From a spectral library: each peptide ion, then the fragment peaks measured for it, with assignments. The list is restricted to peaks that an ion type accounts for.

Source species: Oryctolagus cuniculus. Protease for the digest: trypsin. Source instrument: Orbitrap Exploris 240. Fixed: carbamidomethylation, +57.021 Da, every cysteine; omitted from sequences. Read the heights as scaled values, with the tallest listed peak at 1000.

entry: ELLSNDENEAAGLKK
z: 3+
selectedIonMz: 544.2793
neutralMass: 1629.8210
# MZ | rel. int. | label
129.102 | 1000 | y(1)-H2O
215.139 | 617 | a(2)
147.113 | 402 | y(1)
130.086 | 295 | y(1)-NH3
638.314 | 210 | y(12)²⁺
587.388 | 199 | y(6)
243.134 | 187 | b(2)
830.478 | 185 | y(8)
275.208 | 158 | y(2)
959.523 | 142 | y(9)
445.314 | 138 | y(4)
1074.544 | 134 | y(10)
716.434 | 133 | y(7)
Chance of being right: 0.99

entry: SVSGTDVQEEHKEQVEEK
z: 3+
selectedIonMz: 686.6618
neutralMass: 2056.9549
# MZ | rel. int. | label
159.113 | 1000 | a(2)
936.435 | 281 | y(16)²⁺
187.108 | 203 | b(2)
129.103 | 169 | y(1)-H2O
258.146 | 87 | y(2)-H2O
147.114 | 79 | y(1)
927.435 | 78 | y(16)-H2O²⁺
756.371 | 73 | y(12)²⁺
110.071 | 67 | imm(H)
276.157 | 65 | y(2)
761.371 | 64 | y(6)
1026.521 | 63 | y(8)
698.327 | 61 | y(11)-NH3²⁺
387.190 | 60 | y(3)-H2O
892.907 | 49 | y(15)²⁺
258.109 | 41 | int(QE)
864.405 | 41 | y(14)²⁺
1284.595 | 40 | y(10)
361.137 | 40 | int(SGTD)
813.877 | 39 | y(13)²⁺
889.466 | 34 | y(7)
130.086 | 31 | y(1)-NH3
414.199 | 31 | b(5)-H2O
159.078 | 30 | int(GT)
Chance of being right: 0.99